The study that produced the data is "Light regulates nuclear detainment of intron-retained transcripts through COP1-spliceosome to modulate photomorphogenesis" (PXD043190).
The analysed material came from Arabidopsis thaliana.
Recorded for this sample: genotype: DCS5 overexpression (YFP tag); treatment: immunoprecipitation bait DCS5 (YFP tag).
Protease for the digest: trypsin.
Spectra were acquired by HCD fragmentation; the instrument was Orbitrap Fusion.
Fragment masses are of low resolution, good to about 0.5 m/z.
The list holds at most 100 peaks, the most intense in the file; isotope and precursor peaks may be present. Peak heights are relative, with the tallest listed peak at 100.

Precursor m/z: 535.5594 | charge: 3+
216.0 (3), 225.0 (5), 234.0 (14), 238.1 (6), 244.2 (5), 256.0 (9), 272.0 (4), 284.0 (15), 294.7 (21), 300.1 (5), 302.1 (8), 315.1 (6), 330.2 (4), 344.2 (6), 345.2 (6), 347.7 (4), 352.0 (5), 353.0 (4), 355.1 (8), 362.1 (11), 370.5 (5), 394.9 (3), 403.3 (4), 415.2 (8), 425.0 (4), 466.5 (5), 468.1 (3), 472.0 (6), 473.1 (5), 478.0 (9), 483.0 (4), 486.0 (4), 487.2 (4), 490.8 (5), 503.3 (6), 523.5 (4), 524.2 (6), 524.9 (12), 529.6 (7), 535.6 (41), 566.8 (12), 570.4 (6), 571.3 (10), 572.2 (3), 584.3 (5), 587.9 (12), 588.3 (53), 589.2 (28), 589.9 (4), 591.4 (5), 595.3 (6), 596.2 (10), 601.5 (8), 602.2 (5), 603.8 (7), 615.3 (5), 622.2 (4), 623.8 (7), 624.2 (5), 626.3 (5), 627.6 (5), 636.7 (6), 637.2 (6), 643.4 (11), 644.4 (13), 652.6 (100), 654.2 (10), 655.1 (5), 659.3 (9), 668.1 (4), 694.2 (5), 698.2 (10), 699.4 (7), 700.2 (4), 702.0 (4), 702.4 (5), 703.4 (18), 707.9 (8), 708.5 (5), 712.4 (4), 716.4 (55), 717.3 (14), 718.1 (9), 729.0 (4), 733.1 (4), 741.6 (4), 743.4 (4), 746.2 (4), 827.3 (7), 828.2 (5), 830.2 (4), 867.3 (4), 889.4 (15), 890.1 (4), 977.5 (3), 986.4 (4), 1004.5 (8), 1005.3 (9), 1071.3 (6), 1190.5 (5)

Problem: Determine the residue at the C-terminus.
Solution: Lysine (K).

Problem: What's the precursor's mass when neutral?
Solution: 1603.656 Da, i.e. (m/z − 1.00728) × 3.

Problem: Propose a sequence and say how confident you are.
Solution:
  DGEGGGKDGEDPEQSK (very strong)

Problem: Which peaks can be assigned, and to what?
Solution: 652.6 -> y13^2+, 716.4 -> b8, 588.3 -> y5, 294.7 -> y5^2+, 703.4 -> y6, 889.4 -> y8, 284.0 -> b3-18, 717.3 -> b8 iso1, 234.0 -> y2, 566.8 -> y10^2+, 643.4 -> y13-18^2+, 362.1 -> y3, 571.3 -> y5-17, 1004.5 -> y9, 302.1 -> b3, 570.4 -> y5-18, 572.2 -> y5-17 iso1

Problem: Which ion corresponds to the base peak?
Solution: The m/z 652.6 peak is y13^2+, meaning the last 13 residues (GGGKDGEDPEQSK), charge 2+.

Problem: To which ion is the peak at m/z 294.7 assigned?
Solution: Ion: y5^2+. m/z: 294.7. Corresponds to the last 5 residues (PEQSK), charge 2+.